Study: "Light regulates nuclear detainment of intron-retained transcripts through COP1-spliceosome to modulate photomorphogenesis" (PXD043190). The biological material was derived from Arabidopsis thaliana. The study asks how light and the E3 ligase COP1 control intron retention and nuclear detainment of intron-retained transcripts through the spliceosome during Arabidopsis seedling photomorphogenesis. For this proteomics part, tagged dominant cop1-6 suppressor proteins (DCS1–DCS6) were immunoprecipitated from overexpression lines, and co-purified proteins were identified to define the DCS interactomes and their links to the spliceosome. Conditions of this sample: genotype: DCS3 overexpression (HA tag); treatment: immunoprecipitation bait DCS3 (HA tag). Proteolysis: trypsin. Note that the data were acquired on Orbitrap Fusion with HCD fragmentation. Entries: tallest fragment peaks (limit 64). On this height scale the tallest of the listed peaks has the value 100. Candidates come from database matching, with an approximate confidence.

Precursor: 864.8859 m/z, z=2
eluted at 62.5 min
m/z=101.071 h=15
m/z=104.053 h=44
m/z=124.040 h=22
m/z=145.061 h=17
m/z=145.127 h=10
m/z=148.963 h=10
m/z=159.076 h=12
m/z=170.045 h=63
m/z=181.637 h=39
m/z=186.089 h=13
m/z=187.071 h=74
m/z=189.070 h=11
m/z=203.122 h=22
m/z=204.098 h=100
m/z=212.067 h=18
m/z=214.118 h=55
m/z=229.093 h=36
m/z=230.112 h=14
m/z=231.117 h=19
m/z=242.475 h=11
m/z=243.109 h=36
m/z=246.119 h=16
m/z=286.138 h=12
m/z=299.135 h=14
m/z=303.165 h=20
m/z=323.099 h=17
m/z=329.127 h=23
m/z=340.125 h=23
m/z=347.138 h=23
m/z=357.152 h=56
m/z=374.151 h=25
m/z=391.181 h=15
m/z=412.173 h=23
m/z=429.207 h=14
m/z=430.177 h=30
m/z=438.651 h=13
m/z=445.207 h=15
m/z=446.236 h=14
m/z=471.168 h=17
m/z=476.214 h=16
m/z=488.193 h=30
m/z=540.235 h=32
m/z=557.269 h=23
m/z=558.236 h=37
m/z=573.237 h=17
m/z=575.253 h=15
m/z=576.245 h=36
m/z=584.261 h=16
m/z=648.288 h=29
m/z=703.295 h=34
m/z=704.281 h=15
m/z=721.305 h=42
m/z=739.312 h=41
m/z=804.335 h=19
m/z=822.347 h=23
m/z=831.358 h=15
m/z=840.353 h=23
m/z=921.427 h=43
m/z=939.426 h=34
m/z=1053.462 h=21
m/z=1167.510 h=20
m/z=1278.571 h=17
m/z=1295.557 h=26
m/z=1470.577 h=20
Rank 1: MGGTTQYTVNNQMVNA
Posterior probability: 99%
Bonds covered: 11 of 15; Measured neutral mass: 1727.757 Da; Termini: one end was not made by the enzyme; Order not shown by the fragments: M1-G2, G3-T4, T5-Q6, N15-A16
Identified fragments:
* 101.071 = immonium Q
* 104.053 = immonium M
* 159.076 = int GT
* 186.089 = y2-H2O
* 187.071 = y2-NH3
* 189.070 = b2
* 203.122 = int MV-CO
* 204.098 = y2
* 214.118 = int VN
* 229.093 = int NN
* 230.112 = int TQ
* 231.117 = int MV
* 243.109 = int NQ
* 286.138 = y3-NH3
* 303.165 = y3
* 329.127 = b4-H2O
* 347.138 = b4
* 357.152 = int NNQ
* 374.151 = int NQM
* 429.207 = int TVNN
* 430.177 = b5-H2O
* 488.193 = int NNQM
* 558.236 = b6-H2O
* 576.245 = b6
* 721.305 = b7-H2O
* 739.312 = b7
* 822.347 = b8-H2O
* 840.353 = b8
* 921.427 = b9-H2O
* 939.426 = b9
* 1053.462 = b10
* 1167.510 = b11
* 1295.557 = b12